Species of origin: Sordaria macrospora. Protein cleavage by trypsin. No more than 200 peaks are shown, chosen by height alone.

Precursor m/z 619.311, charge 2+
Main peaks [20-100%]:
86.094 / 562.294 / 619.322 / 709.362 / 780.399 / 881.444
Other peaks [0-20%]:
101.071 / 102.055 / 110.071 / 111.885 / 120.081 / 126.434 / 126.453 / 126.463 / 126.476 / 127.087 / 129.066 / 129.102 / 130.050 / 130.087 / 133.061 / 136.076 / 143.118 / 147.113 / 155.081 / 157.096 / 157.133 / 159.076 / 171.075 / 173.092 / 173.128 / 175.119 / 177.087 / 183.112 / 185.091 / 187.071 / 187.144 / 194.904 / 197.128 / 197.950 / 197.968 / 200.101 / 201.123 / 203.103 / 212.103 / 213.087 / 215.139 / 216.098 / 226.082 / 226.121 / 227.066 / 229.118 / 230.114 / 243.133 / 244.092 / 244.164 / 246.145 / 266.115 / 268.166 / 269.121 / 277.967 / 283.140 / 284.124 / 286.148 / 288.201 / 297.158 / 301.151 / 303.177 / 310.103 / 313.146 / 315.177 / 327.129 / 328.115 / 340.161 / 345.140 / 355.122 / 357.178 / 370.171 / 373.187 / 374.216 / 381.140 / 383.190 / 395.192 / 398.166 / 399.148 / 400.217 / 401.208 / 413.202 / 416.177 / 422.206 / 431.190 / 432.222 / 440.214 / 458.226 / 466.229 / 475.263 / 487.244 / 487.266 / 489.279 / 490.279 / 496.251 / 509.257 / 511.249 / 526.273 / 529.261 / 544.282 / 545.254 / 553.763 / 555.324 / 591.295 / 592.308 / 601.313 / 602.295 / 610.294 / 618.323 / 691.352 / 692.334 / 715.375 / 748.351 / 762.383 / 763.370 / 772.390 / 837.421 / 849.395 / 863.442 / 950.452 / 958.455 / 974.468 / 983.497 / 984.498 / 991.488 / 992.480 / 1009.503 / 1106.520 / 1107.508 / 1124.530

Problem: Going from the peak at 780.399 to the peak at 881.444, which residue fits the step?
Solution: Gap of 101.045 observed, consistent with residue mass 101.048 for threonine (T).

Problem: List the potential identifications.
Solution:
1. IDQTAFSTAQR (confidence 0.99)

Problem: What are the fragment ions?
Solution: 86.094 (imm(L/I)), 101.071 (imm(Q)), 120.081 (imm(F)), 155.081 (TA-18 internal), 173.092 (TA internal), 175.119 (y(1)), 200.101 (AQ internal), 201.123 (a(2)), 212.103 (QT-18 internal), 216.098 (DQ-28 internal), 229.118 (b(2)), 230.114 (QT internal), 244.092 (DQ internal), 283.140 (QTA-18 internal), 286.148 (y(2)-17), 301.151 (QTA internal), 303.177 (y(2)), 327.129 (DQT-18 internal), 345.140 (DQT internal), 357.178 (b(3)), 374.216 (y(3)), 416.177 (DQTA internal), 432.222 (y(8)-18^2), 440.214 (b(4)-18), 458.226 (b(4)), 475.263 (y(4)), 496.251 (y(9)-18^2), 511.249 (b(5)-18), 529.261 (b(5)), 544.282 (y(5)-18), 553.763 (y(10)-18^2), 562.294 (y(5)), 691.352 (y(6)-18), 692.334 (y(6)-17), 709.362 (y(6)), 762.383 (y(7)-18), 780.399 (y(7)), 863.442 (y(8)-18), 881.444 (y(8)), 991.488 (y(9)-18), 992.480 (y(9)-17), 1009.503 (y(9)), 1106.520 (y(10)-18), 1107.508 (y(10)-17), 1124.530 (y(10))

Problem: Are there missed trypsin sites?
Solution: It has none.